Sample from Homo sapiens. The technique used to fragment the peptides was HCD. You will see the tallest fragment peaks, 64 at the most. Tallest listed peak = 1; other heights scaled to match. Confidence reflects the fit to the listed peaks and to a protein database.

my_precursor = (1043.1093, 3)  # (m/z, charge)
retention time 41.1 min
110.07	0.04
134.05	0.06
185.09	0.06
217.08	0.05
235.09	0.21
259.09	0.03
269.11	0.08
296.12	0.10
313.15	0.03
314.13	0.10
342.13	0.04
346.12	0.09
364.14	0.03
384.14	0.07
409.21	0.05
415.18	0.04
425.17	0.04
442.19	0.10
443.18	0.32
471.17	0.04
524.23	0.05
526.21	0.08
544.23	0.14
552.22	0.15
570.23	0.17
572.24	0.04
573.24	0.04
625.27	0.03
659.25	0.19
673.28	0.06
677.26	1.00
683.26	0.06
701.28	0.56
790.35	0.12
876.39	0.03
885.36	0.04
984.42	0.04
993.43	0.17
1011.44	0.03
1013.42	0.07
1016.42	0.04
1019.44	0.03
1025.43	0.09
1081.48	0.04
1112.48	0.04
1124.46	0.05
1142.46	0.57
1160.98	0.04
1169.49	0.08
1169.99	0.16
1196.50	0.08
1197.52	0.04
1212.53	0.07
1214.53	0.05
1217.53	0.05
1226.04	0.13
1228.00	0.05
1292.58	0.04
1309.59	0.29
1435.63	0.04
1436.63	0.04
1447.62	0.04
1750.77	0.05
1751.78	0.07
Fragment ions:
134.05  y1
235.09  y2
364.14  y3
677.26  y6
790.35  y7
993.43  y18^2
269.11  b2
384.14  b3
471.17  b4
570.23  b5
701.28  b6
885.36  b8
443.18  b8^2
1013.42  b9
1142.46  b10
1435.63  b13
1169.49  b21^2
1226.04  b22^2
217.08  y2-H2O
346.12  y3-H2O
659.25  y6-H2O
984.42  y18-H2O^2
552.22  b5-H2O
683.26  b6-H2O
342.13  b6-H2O^2
1124.46  b10-H2O
1160.98  b21-NH3^2
1217.53  b22-NH3^2
673.28  a6
185.09  int(PS)
259.09  int(EE)
296.12  int(PSE-H2O)
313.15  int(PSQ)
314.13  int(PSE)
409.21  int(PPVD)
442.19  int(PSQE)
524.23  int(PPVDD)
544.23  int(PSEET)
110.07  imm. H
1169.99  b21^2 isotope
1436.63  b13 isotope
Assignment: HMDSVMPSQEPPVDDKNEDADLPSEETD, probability 0.99
Modifications: none
From protein: Protein kinase C zeta type (PRKCZ, Q05513)
Location: 183-210
Measured neutral mass: 3126.306 Da